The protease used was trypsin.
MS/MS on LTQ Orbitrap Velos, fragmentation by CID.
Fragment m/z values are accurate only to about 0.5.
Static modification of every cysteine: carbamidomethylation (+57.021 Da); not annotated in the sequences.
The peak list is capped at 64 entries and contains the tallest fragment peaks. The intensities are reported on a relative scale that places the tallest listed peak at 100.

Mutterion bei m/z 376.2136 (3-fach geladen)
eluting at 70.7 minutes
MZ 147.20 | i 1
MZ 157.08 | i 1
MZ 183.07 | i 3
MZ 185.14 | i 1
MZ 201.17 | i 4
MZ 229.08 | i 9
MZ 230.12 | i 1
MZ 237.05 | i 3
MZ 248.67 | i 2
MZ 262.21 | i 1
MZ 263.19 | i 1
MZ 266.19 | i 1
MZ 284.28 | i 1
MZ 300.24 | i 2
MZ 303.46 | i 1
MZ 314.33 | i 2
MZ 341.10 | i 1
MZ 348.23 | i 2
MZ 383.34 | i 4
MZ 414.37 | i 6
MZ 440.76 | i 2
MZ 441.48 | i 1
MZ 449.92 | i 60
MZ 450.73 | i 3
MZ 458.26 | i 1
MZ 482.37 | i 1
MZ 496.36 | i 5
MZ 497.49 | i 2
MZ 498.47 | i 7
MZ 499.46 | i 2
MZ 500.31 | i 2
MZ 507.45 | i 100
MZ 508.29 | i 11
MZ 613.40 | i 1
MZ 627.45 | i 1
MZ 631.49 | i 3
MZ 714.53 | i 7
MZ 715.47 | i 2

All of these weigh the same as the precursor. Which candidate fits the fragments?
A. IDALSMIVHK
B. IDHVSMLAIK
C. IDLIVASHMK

A = IDALSMIVHK. Looking at matched b and y ions, we get 15 for A, 4 for B and 4 for C.

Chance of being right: 0.99
Peak annotations: 383.34 (y3); 496.36 (y4); 627.45 (y5); 714.53 (y6); 414.37 (y7^2); 449.92 (y8^2); 507.45 (y9^2); 229.08 (b2); 300.24 (b3); 631.49 (b6); 498.47 (y9-18^2); 201.17 (a2); 497.49 (y4 isotope); 715.47 (y6 isotope)